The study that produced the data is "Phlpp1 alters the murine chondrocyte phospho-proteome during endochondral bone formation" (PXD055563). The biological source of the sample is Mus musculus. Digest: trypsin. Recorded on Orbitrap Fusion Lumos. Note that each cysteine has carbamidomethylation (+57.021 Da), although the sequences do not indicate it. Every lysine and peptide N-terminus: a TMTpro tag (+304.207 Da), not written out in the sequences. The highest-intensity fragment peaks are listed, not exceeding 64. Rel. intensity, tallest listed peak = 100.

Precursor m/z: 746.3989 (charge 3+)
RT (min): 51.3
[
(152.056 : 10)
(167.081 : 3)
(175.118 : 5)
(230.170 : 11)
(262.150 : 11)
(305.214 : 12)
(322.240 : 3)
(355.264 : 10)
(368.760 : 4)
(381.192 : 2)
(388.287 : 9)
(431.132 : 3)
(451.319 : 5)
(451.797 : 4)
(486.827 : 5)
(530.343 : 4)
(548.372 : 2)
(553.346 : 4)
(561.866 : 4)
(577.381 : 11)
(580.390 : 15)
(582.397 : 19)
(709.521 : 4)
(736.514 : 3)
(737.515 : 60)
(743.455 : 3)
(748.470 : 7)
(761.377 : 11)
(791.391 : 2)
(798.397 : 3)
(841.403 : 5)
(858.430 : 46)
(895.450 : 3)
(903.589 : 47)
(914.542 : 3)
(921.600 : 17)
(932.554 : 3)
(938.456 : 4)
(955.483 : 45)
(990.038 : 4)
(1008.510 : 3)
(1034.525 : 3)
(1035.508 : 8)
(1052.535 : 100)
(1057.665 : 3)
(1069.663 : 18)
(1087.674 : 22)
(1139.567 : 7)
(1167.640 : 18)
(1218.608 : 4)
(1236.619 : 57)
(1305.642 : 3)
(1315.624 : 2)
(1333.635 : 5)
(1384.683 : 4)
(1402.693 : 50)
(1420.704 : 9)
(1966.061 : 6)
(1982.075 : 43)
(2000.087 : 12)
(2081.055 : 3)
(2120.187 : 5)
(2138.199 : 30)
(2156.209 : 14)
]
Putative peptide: KPS[Phospho]PSPPPPTATESR, 95%
Mods: phosphorylation on S3 | Elemental formula: C83[13C]14H160N21[15N]4O32P | Calculated mass: 2236.1750 Da | Bond coverage: 9 of 14 | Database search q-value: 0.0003 | Species: Mus musculus | Order not shown by the fragments: P2-S3, P9-E13
Explained peaks:
  175.118 y1
  262.150 y2
  305.214 whole tag
  381.192 y7++
  709.521 a1
  737.515 b1
  761.377 y7
  841.403 y8-NH3
  858.430 y8
  903.589 b3-H3PO4
  938.456 y9-NH3
  955.483 y9
  1034.525 y10-H2O
  1035.508 y10-NH3
  1052.535 y10
  1087.674 b5-H3PO4
  1139.567 y11
  1167.640 b5-H2O
  1218.608 y12-H2O
  1236.619 y12
  1305.642 y13-H3PO4
  1402.693 y14-H3PO4